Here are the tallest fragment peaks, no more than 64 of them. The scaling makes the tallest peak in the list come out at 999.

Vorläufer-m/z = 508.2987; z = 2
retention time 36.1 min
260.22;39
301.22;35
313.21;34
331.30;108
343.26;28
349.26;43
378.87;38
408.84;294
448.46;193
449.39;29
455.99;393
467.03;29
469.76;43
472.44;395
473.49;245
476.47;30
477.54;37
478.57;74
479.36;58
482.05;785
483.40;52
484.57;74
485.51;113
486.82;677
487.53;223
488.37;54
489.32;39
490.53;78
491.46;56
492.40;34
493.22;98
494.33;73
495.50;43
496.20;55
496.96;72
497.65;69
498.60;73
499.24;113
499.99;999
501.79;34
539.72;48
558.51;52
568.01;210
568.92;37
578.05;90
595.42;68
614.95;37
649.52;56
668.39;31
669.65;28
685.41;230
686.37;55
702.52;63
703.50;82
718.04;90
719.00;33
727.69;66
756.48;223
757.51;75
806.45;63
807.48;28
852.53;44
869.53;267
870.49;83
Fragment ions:
y2+ +LK 260.22
y3+ +A 331.30
y7+ 703.50
y8++ +I 408.84
b6+ 685.41
b7+ +A 756.48
b8+ +L 869.53
b6-NH3+ 668.39
b8-NH3+ 852.53
p-H2O++ 499.24
b7+ iso1 757.51
b8+ iso1 870.49
Best candidate: (carb)-RITAAEALK - low / AVSARAEAIK - very low
Different peptides fit this precursor.

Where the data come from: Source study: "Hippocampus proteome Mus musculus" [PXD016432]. Source organism: Mus musculus. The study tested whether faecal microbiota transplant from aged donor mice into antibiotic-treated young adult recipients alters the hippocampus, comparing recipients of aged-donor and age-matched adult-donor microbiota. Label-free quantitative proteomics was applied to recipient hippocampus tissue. The peptides result from digestion with trypsin. The spectra come from Orbitrap Fusion ETD, and fragmentation was by CID. Fragment masses are of low resolution, good to about 0.5 m/z.